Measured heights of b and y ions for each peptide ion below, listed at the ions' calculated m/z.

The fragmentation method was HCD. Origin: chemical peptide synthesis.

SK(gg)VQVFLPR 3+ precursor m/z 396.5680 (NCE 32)
136.589;2(y2++)  175.119;31(y1+)  193.132;1(y3++)  272.172;70(y2+)
279.156;2(b4++)  330.177;20(b2+)  385.256;47(y3+)  429.246;22(b3+)
532.324;100(y4+)  557.304;17(b4+)  631.393;33(y5+)  656.373;8(b5+)
759.451;8(y6+)  858.520;4(y7+)

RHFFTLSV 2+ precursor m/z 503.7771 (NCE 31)
118.086;33(y1+)  205.118;100(y2+)  294.167;16(b2+)  294.656;16(b4++)
318.202;3(y3+)  345.180;34(b5++)  401.722;7(b6++)  441.236;26(b3+)
445.238;9(b7++)  588.304;40(b4+)  689.352;99(b5+)  802.436;58(b6+)
889.468;19(b7+)

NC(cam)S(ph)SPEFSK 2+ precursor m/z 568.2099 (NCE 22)
147.113;19(y1+)  234.145;41(y2+)  275.081;89(b2+)  304.158;2(y5++)
381.213;34(y3+)  442.079;18(b3+)  511.188;100(y8++)  529.111;8(b4+)
607.309;65(y5+)  694.341;49(y6+)  755.207;11(b6+)  861.339;94(y7+)
902.275;4(b7+)  989.307;2(b8+)  1021.370;5(y8+)

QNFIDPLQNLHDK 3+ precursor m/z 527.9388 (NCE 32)
147.113;25(y1+)  243.109;14(b2+)  262.140;16(y2+)  377.696;6(y6++)
390.177;11(b3+)  399.199;27(y3+)  434.238;7(y7++)  482.764;100(y8++)
512.283;12(y4+)  540.278;45(y9++)  596.820;4(y10++)  618.288;19(b5+)
626.326;37(y5+)  670.354;5(y11++)  715.341;6(b6+)  754.384;57(y6+)
867.468;20(y7+)  964.521;29(y8+)  1079.548;11(y9+)

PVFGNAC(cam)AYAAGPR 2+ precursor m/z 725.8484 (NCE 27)
197.128;64(b2+)  272.172;3(y2+)  329.193;17(y3+)  344.197;20(b3+)
400.230;12(y4+)  401.218;9(b4+)  471.267;20(y5+)  515.261;9(b5+)
525.743;2(y10++)  554.254;2(y11++)  586.298;12(b6+)  627.788;44(y12++)
634.331;22(y6+)  677.322;6(y13++)  705.368;29(y7+)  746.329;3(b7+)
817.366;3(b8+)  865.398;67(y8+)  936.436;39(y9+)  980.429;3(b9+)
1050.479;24(y10+)  1051.467;10(b10+)  1107.500;62(y11+)  1122.504;3(b11+)
1254.568;100(y12+)  1353.637;7(y13+)

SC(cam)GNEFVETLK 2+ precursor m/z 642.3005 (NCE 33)
147.113;31(y1+)  248.070;60(b2+)  260.197;17(y2+)  305.091;9(b3+)
361.245;38(y3+)  419.134;5(b4+)  490.287;39(y4+)  548.177;5(b5+)
589.356;34(y5+)  598.784;7(y10++)  736.424;41(y6+)  865.467;23(y7+)
979.509;19(y8+)  1036.531;100(y9+)

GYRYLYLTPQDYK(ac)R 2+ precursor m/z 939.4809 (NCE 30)
175.119;34(y1+)  221.092;5(b2+)  345.224;2(y2+)  377.193;23(b3+)
508.288;100(y3+)  540.257;5(b4+)  623.315;5(y4+)  653.341;7(b5+)
816.404;8(b6+)  829.438;4(y12++)  848.426;34(y6+)  910.970;2(y13++)
929.488;13(b7+)  949.474;25(y7+)  1030.536;26(b8+)  1062.558;17(y8+)
1225.621;21(y9+)  1255.647;7(b10+)  1338.705;11(y10+)  1370.674;55(b11+)
1501.769;17(y11+)  1533.737;2(b12+)  1703.843;5(b13+)